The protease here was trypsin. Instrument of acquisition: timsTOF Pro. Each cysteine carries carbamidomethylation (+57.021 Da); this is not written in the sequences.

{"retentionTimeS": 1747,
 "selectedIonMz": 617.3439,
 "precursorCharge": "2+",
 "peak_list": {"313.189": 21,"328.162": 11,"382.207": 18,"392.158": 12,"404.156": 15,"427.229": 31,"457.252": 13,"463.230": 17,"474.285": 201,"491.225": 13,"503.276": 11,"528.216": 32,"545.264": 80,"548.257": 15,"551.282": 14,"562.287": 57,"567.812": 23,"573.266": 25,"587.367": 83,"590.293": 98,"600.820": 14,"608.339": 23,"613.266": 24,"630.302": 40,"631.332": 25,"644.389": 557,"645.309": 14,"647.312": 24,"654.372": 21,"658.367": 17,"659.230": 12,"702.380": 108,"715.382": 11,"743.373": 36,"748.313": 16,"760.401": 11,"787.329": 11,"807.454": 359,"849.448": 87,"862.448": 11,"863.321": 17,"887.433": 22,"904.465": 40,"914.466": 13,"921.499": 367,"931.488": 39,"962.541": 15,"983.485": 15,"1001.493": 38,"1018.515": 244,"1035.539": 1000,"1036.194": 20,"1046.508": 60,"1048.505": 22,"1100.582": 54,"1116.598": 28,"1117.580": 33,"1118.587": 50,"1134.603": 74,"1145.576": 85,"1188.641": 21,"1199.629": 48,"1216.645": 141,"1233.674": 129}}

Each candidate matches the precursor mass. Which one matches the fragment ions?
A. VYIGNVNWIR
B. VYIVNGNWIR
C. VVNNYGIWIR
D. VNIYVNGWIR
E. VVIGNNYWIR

Selected: C, VVNNYGIWIR.

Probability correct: 99%
Explained peaks:
| m/z | ion |
|---|---|
| 474.285 | y3+ |
| 587.367 | y4+ |
| 644.389 | y5+ |
| 807.454 | y6+ |
| 921.499 | y7+ |
| 1035.539 | y8+ |
| 1134.603 | y9+ |
| 567.812 | y9++ |
| 313.189 | b3+ |
| 427.229 | b4+ |
| 590.293 | b5+ |
| 647.312 | b6+ |
| 760.401 | b7+ |
| 457.252 | y3-NH3+ |
| 904.465 | y7-NH3+ |
| 1018.515 | y8-NH3+ |
| 1117.580 | y9-NH3+ |
| 573.266 | b5-NH3+ |
| 743.373 | b7-NH3+ |
| 608.339 | parent-H2O++ |
| 1233.674 | parent+ |
| 328.162 | internal VNN |
| 392.158 | internal NNY |
| 491.225 | internal VNNY |